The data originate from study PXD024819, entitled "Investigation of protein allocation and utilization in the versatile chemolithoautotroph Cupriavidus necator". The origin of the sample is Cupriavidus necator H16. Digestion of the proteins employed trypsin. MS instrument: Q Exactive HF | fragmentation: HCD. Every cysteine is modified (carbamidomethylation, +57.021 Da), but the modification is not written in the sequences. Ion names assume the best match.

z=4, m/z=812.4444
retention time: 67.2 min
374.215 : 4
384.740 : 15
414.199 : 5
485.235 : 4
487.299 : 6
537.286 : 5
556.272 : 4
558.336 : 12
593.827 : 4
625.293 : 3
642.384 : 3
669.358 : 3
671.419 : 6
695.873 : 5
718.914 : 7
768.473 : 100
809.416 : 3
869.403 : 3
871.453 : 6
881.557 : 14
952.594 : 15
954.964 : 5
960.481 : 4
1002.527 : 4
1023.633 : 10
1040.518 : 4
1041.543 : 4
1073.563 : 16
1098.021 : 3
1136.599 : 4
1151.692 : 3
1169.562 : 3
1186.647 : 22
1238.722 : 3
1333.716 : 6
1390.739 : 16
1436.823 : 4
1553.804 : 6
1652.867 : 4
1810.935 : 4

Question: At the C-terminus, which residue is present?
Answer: Arginine (R).

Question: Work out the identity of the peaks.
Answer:
mz,ion
374.215,y3 +QAR
487.299,y4 +I
558.336,y5 +A
671.419,y6 +L
768.473,y7 +P
384.740,y7 2+
881.557,y8 +L
952.594,y9 +A
1023.633,y10 +A
1151.692,y11 +Q
1238.722,y12 +S
1436.823,y14 +PT
718.914,y14 2+
1002.527,b8
1073.563,b9 +A
537.286,b9 2+
1186.647,b10 +L
593.827,b10 2+
1333.716,b11 +F
1390.739,b12 +G
695.873,b12 2+
1553.804,b13 +Y
1652.867,b14 +V
1810.935,b16 +GT
414.199,internal PTSQ
485.235,internal PTSQA
556.272,internal PTSQAA

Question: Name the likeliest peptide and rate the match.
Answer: LIEEDRVFALFGYVGTPTSQAALPLAIQAR, probability 0.99

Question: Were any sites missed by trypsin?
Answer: No cut occurred after R6, so the count is 1.